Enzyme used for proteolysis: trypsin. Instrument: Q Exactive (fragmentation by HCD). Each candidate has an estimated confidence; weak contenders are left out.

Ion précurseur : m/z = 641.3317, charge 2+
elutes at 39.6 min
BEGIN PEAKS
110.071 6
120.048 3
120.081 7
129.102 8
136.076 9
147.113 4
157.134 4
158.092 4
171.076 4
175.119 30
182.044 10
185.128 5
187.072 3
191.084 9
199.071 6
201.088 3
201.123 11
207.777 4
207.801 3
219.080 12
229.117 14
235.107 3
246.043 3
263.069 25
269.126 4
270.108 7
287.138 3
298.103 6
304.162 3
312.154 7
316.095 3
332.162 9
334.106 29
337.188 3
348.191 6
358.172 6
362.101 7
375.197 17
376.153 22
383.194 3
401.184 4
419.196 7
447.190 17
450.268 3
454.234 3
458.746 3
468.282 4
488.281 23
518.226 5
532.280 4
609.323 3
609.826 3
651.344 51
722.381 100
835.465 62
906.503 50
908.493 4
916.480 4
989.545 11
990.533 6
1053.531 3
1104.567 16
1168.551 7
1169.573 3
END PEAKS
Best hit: IDM[Oxidation]ALAYIAER
Confidence in the match: 0.99
Chemical formula: C56H92N14O18S
Calculated monoisotopic mass: 1280.6435 Da
Mass error: +4.2 ppm
Intensity explained: 80%
Neutral mass: 1280.649 Da
Peak identities:
ion	m/z
y6	722.381
y7	835.465
y5	651.344
y8	906.503
y1	175.119
DM[Oxidation]A internal	334.106
DM[Oxidation] internal	263.069
y4	488.281
b3	376.153
b4	447.190
y3	375.197
y10-CH4SO	1104.567
b2	229.117
M[Oxidation]A internal	219.080
a2	201.123
y9-CH4SO	989.545
M[Oxidation]A-CO internal	191.084
M[Oxidation]AL internal	332.162
immonium Y	136.076
b3-CH4SO	312.154
a4	419.196
y3-NH3	358.172
LAY internal	348.191
AL internal	185.128
AL-CO internal	157.134
y1-NH3	158.092
AY internal	235.107
y2	304.162
y9	1053.531
AE internal	201.088
y2-NH3	287.138
b4-CH4SO	383.194